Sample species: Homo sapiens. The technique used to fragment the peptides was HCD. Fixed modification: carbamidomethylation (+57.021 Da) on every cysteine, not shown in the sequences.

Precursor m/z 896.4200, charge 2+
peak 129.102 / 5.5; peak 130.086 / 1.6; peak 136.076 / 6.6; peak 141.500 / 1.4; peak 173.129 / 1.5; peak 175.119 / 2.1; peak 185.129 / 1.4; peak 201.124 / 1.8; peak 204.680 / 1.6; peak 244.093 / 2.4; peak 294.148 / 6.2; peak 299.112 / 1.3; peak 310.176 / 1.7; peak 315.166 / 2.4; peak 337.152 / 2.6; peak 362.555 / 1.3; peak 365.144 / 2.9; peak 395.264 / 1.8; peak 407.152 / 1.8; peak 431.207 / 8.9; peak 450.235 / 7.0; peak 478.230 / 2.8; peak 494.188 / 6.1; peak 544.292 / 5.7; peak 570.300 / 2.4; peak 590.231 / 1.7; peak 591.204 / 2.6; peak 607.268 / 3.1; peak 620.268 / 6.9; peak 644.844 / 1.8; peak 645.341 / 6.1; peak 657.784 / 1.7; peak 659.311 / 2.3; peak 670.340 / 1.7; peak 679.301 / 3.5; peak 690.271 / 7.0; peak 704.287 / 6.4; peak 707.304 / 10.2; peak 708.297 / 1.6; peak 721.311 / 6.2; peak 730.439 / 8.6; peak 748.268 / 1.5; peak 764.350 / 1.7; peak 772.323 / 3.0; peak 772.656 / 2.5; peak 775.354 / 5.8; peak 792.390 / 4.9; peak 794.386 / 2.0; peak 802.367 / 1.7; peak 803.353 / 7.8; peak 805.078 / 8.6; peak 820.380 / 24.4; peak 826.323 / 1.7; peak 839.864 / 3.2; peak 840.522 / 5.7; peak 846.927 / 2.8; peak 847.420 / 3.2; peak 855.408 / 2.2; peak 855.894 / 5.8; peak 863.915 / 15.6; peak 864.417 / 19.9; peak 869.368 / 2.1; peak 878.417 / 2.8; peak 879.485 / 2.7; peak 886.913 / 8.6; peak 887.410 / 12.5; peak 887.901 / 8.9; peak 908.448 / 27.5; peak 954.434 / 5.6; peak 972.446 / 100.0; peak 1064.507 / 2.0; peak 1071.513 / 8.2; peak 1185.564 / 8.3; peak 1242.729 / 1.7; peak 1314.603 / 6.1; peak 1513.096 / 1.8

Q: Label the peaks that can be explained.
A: 294.148: y2, 431.207: y3, 544.292: y4, 659.311: y5, 972.446: y8, 1071.513: y9, 1185.564: y10, 1314.603: y11, 839.864: y15^2+, 201.124: b2, 315.166: b4, 478.230: b5, 607.268: b6, 721.311: b7, 820.380: b8, 129.102: y1-H2O, 130.086: y1-NH3, 908.448: y8-CH4SO, 954.434: y8-H2O, 704.287: b7-NH3, 802.367: b8-H2O, 803.353: b8-NH3, 173.129: a2, 450.235: a5, 792.390: a8, 864.417: p-CH4SO^2+, 887.410: p-H2O^2+, 887.901: p-NH3^2+, 244.093: int. EN, 365.144: int. SGGY, 407.152: int. YEN, 679.301: int. PTDDIH, 136.076: immonium Y

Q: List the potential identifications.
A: ISGGYENVPTDDIHM(ox)K
ID confidence: 0.99

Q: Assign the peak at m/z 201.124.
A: The signal at m/z 201.124 is annotated b2: the first 2 residues (IS), charge 1+.

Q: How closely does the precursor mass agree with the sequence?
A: We calculate m/z 896.4145, so the error is +6.1 ppm.

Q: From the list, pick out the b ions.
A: b2, b4, b5, b6, b7 and b8.

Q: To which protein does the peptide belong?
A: Procollagen-lysine,2-oxoglutarate 5-dioxygenase 2 (PLOD2, O00469), residues 599 to 614.